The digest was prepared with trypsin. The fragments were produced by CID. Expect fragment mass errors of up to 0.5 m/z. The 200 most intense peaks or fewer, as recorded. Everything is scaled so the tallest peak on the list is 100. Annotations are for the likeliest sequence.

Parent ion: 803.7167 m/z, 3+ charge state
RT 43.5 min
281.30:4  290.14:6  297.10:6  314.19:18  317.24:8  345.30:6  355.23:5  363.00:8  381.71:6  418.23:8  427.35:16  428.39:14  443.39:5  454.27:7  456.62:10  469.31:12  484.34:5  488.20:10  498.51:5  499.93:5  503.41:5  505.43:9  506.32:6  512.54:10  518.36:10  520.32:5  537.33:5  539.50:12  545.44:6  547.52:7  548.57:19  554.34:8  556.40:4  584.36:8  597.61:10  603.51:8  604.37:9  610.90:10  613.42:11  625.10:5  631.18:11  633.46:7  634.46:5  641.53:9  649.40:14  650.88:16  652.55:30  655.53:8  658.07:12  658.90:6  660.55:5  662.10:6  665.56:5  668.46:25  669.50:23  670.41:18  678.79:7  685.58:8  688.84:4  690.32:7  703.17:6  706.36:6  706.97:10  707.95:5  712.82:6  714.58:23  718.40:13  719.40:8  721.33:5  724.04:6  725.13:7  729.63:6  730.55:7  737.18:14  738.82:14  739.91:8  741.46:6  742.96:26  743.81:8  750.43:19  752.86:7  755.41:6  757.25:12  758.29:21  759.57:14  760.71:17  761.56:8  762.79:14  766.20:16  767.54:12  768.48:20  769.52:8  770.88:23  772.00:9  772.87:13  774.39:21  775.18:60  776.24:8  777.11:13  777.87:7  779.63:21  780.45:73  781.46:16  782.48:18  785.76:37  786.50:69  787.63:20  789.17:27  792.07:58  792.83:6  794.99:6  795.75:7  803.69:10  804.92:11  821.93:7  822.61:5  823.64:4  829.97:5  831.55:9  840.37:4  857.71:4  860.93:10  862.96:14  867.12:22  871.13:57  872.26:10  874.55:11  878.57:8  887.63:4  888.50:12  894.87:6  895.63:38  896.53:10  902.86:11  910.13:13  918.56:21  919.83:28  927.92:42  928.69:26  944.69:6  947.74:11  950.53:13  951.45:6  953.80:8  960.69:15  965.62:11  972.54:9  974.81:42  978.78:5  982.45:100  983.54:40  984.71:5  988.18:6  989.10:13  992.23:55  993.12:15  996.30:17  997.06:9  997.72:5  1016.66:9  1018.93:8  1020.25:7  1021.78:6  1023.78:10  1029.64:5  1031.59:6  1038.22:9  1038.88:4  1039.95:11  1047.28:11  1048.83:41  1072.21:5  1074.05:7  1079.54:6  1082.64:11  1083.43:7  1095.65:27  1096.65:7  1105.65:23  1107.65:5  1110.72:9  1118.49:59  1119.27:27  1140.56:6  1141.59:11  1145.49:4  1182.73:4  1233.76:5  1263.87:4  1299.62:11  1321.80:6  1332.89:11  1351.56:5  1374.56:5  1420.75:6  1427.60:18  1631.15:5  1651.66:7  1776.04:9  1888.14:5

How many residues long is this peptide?
22 residues in total.

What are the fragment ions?
b_3 = 314.19; y_3 = 317.24; y_4 = 418.23; b_4 = 427.35; y_5 = 505.43; y_10²⁺ = 548.57; y_6 = 633.46; a_6 or y_12-H2O²⁺ = 641.53; b_6-NH3 = 652.55; b_12²⁺ = 658.07; b_13²⁺ = 714.58; b_14²⁺ or y_14²⁺ = 758.29; b_7-H2O = 779.63; y_7 = 780.45; y_7+i = 781.46; y_16²⁺ = 871.13; y_8 = 895.63; y_8+i = 896.53; y_17²⁺ = 927.92; y_9 = 982.45; y_9+i = 983.54; y_18²⁺ = 992.23; b_9 = 1023.78; b_19-H2O²⁺ = 1038.22; b_19²⁺ = 1047.28; y_19²⁺ = 1048.83; b_20²⁺ or a_10 = 1082.64; y_10 = 1095.65; y_10+i = 1096.65; b_10 = 1110.72; b_21²⁺ = 1118.49; y_12 = 1299.62

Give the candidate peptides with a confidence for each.
* SILIQNQPESGM(ox)ISDM(ox)QSTAAR [0.99]

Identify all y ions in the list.
y3, y4, y5, y6, y7, y8, y9, y10, y12, y16, y17, y18 and y19.

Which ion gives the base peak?
m/z 982.45, ion y_9, the last 9 residues (SDMQSTAAR), charge 1+.

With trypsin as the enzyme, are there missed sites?
Missed sites: 0.

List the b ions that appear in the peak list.
b3, b4, b9, b10, b12, b13, b19 and b21.